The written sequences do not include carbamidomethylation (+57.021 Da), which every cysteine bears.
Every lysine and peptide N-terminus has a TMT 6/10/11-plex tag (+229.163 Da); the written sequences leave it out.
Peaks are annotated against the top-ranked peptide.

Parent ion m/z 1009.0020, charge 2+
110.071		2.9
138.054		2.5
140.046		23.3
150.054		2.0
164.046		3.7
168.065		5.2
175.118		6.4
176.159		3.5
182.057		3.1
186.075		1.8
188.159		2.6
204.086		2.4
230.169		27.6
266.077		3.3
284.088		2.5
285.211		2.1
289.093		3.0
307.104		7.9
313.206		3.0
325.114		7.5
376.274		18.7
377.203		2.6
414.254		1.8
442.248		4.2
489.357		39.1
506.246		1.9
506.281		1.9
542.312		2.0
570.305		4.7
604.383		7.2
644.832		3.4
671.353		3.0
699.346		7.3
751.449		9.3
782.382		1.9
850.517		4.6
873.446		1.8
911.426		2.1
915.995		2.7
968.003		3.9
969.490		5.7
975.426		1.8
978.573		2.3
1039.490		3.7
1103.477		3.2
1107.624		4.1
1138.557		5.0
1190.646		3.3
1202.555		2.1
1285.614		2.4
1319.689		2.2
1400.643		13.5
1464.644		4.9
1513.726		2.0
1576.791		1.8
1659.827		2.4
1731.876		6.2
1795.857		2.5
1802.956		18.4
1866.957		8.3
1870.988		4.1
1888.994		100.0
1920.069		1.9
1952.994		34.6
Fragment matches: 489.357 = y(2), 230.169 = tag ion, 376.274 = y(1), 751.449 = y(4), 699.346 = b(4)-CH4SO, 604.383 = y(3), 1464.644 = b(10)-CH4SO, 570.305 = b(3)-CH4SO, 850.517 = y(5), 442.248 = b(2)-CH4SO, 1107.624 = y(7), 1103.477 = b(7)-CH4SO, 377.203 = b(1), 978.573 = y(6), 1319.689 = y(9)-CH4SO, 1202.555 = b(8)-CH4SO, 506.246 = b(2), 1576.791 = y(11)-CH4SO, 975.426 = b(6)-CH4SO
Shortlist:
#1 M(ox)EQEM(ox)EQVFDIK (99%)
Intensity explained: 31%
Source protein: Septin (NEMVEDRAFT_v1g172695, A7SP25)
Location: 329-340
Protein's organism: Nematostella vectensis

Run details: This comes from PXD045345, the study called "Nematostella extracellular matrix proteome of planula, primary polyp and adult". This sample is of Nematostella vectensis origin. The sample: material: decellularized mesoglea (extracellular matrix). The digestion used trypsin. The mass spectrometer was Q Exactive.